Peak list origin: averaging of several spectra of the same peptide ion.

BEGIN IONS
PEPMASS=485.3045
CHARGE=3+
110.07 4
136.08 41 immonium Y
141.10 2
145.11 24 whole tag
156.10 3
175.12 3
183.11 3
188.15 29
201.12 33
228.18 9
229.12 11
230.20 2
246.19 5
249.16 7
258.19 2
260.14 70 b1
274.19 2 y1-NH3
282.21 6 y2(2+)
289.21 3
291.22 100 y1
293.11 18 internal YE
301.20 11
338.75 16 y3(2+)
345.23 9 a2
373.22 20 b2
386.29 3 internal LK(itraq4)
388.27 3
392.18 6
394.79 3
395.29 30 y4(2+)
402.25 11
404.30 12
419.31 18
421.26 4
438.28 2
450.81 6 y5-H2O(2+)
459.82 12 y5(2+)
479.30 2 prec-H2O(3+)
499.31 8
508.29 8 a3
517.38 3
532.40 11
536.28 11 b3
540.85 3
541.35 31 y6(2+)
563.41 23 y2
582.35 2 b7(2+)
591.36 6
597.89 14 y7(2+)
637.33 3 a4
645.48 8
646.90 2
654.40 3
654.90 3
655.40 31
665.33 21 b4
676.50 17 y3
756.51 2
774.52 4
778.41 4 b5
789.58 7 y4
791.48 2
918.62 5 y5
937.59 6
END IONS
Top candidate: (itraq4)-DIYEILK(itraq4)K(itraq4)
Est. probability: 70%
Alternatives: (itraq4)-DIYELIK(itraq4)K(itraq4) (30%)

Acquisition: The sample under study is from Plasmodium falciparum. The experiment used HCD for fragmentation.